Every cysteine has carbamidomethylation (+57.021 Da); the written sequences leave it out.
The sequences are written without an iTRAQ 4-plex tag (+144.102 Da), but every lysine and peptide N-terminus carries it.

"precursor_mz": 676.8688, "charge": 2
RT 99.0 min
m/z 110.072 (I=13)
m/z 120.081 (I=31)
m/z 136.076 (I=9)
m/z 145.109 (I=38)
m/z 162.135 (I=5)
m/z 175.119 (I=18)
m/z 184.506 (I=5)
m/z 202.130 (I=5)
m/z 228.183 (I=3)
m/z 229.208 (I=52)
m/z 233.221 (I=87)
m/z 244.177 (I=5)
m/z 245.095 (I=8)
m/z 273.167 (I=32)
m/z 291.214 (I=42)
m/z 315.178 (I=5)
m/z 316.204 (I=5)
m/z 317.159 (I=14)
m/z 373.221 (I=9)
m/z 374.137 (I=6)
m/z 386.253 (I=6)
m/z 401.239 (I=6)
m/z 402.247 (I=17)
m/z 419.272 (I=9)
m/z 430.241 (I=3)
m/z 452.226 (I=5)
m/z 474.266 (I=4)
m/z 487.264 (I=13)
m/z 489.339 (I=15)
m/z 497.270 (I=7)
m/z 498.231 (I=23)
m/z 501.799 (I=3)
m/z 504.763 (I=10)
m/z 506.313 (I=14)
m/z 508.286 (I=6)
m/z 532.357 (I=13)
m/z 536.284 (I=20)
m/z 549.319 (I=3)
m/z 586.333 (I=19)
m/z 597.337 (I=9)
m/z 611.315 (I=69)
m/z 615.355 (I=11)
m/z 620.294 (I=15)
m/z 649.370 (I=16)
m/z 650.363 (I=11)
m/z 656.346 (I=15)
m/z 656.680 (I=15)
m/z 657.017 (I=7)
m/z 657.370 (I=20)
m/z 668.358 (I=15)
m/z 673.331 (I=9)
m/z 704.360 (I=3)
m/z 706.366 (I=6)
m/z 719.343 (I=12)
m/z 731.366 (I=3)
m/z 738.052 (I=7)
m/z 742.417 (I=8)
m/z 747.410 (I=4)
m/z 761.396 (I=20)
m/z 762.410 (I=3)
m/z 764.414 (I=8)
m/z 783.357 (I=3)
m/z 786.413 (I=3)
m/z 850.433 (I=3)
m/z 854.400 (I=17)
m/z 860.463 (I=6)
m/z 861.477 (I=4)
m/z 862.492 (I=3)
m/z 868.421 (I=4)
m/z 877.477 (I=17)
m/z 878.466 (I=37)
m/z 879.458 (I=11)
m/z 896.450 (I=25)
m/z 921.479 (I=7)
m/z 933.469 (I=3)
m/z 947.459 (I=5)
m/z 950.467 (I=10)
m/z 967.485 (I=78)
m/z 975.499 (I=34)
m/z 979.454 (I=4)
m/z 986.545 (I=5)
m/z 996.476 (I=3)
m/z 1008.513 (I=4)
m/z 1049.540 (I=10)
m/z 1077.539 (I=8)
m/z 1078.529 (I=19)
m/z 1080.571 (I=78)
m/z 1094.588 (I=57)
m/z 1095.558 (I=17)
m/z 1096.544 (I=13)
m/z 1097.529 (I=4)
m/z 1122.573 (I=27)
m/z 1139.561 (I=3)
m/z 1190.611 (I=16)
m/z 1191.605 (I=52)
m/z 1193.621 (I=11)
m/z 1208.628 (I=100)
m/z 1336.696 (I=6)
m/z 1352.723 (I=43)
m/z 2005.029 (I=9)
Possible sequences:
* QLAEVGTEIAR plus a sodium ion in place of a proton (+21.982 Da), site not determined: 90%
Peak identities:
175.119 → y1+
611.315 → y5+
896.450 → y8+
967.485 → y9+
1080.571 → y10+
273.167 → b1+
386.253 → b2+
586.333 → b4+
742.417 → b6+
950.467 → y9-NH3+
668.358 → parent-NH3++
1352.723 → parent+
145.109 → whole tag

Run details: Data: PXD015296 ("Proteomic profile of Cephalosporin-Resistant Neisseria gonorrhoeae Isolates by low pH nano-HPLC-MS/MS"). The material is from Neisseria gonorrhoeae. Cells grown 20 h on GC agar, lysed in urea/SDS with sonication, reduced, alkylated, acetone-precipitated, trypsin-digested, iTRAQ 4plex labelled and pooled; high-pH RP fractionation into 12 fractions; nano-LC C18 on Q Exactive. Digestion of the proteins employed trypsin. Instrument = Q Exactive.